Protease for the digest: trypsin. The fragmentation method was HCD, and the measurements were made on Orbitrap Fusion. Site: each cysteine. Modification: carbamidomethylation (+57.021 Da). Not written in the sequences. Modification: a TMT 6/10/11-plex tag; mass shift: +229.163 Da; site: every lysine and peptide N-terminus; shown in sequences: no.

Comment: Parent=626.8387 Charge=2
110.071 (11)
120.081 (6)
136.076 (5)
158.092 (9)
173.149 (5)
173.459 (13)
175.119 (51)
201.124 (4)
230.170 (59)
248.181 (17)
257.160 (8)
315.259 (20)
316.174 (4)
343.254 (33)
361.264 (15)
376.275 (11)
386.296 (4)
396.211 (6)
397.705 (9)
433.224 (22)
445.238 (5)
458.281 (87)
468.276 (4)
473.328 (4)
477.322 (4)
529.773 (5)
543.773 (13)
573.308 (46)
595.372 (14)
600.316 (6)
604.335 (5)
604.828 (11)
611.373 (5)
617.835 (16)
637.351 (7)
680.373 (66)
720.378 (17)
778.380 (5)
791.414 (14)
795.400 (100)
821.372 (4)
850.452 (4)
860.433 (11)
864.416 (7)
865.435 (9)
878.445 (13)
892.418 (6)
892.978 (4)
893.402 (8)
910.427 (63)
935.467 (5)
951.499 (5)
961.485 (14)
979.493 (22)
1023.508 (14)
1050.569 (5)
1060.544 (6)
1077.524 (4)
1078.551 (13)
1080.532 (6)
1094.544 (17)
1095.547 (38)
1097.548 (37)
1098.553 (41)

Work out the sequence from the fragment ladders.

Converting the precursor at m/z 626.8387 (2+) to neutral mass gives 1251.663 Da.

y ions, from the C-terminus, starting at water plus a proton (19.018):
y1 175.119: +156.101 = R
y? 680.373: +505.254 = an unassigned stretch
y? 795.400: +115.027 = D
y? 910.427: +115.027 = perhaps D
From the end of the y ladder to the whole peptide (MH+): 342.24 = L/I with the terminal +229.16

b ladder as read from the N-terminus, with a proton (1.007) as the base:
b1 343.254: +342.247 = L/I with the terminal +229.16
b2 458.281: +115.027 = perhaps D
b3 573.308: +115.027 = D
b4 720.378: +147.070 = F
b5 791.414: +71.036 = A
b6 878.445: +87.031 = S
b7 979.493: +101.048 = T
Step from the final b ion to the whole peptide (MH+ - H2O): 255.17 = tentatively R + V, order unknown

b 979.493 plus y 175.119 differs from the neutral mass plus two protons by 99.07 = V

Together the steps give L<115.027>DFASTVR, with each open stretch written as its mass. Each L may be isoleucine.

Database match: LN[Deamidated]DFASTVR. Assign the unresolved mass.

115.027 = N[Deamidated] (calculated 115.027)
Its calculated mass is 1251.666 Da, and the precursor gives 1251.663.

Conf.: firm
Marked peaks: 175.119 y1 | 680.373 y6 | 795.400 y7 | 910.427 y8 | 343.254 b1 | 458.281 b2 | 573.308 b3 | 720.378 b4 | 791.414 b5 | 878.445 b6 | 979.493 b7 | 158.092 y1-NH3 | 257.160 y2-NH3 | 445.238 y4-NH3 | 778.380 y7-NH3 | 892.418 y8-H2O | 893.402 y8-NH3 | 860.433 b6-H2O | 961.485 b7-H2O | 1060.544 b8-H2O | 315.259 a1 | 850.452 a6 | 951.499 a7 | 617.835 p-H2O++ | 201.124 TV internal | 120.081 imm F | 230.170 cleaved tag